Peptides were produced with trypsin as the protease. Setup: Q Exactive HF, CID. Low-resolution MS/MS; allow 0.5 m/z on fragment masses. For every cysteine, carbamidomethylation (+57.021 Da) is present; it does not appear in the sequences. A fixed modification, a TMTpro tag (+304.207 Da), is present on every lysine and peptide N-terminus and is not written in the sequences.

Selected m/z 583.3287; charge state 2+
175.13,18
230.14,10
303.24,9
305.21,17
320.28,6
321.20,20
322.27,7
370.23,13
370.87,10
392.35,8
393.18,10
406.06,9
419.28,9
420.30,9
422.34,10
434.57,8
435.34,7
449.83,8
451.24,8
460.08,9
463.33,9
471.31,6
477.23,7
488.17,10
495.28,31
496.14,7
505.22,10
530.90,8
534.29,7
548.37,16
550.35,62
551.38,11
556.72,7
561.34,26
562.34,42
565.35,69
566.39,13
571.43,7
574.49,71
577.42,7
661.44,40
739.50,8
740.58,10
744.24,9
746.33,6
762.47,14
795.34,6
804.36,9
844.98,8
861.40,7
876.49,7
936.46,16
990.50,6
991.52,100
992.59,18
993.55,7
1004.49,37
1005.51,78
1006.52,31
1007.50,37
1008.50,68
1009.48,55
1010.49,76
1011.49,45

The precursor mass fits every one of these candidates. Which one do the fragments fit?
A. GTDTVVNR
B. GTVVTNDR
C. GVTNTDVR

B fits best. In terms of matched b and y ions, the counts are 4 for A, 9 for B and 4 for C.

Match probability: 99%
Identified fragments:
175.13 → y1+
463.33 → b2+
488.17 → y4-NH3+
505.22 → y4+
534.29 → a3+
562.34 → b3+
574.49 → prec-H2O++
661.44 → b4+
762.47 → b5+
804.36 → y7+
876.49 → b6+
991.52 → b7+
992.59 → b7+ M+1